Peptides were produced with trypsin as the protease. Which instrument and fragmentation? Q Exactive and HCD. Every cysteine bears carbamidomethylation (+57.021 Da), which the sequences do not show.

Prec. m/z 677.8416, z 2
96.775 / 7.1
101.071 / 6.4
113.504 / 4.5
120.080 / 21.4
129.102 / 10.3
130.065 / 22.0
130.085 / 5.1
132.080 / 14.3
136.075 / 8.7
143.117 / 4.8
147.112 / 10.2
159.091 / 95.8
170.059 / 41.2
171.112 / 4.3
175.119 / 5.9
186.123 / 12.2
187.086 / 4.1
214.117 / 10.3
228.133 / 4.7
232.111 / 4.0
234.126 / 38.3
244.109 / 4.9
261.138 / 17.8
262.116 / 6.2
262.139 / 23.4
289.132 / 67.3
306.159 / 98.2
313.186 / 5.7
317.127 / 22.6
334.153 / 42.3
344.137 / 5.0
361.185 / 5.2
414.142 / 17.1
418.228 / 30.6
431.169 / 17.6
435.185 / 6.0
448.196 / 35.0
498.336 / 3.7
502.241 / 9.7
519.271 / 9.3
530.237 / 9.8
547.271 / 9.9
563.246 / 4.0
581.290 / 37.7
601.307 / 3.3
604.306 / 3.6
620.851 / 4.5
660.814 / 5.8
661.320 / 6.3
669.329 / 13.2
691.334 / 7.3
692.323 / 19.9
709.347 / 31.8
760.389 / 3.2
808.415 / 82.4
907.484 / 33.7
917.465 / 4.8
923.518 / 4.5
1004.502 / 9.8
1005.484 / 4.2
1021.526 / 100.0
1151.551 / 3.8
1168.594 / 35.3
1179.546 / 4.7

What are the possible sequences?
WFNVVQYGVDK
Probability correct: 0.99
Other possibilities: nothing close

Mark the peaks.
m/z 1021.526: y9
m/z 306.159: a2
m/z 159.091: imm. W
m/z 808.415: y7
m/z 334.153: b2
m/z 581.290: y5
m/z 1168.594: y10
m/z 448.196: b3
m/z 907.484: y8
m/z 709.347: y6
m/z 418.228: y4
m/z 262.139: y2
m/z 120.080: imm. F
m/z 692.323: y6-NH3
m/z 431.169: b3-NH3
m/z 669.329: parent-NH3^2
m/z 186.123: int(NV-CO)
m/z 129.102: y1-H2O
m/z 214.117: int(NV)
m/z 147.112: y1
m/z 530.237: b4-NH3
m/z 1004.502: y9-NH3
m/z 136.075: imm. Y
m/z 691.334: y6-H2O
m/z 101.071: imm. Q
m/z 262.116: int(FN)
m/z 435.185: int(YGVD)
m/z 313.186: int(NVV)
m/z 361.185: int(FNV)
m/z 130.085: y1-NH3
m/z 228.133: int(VQ)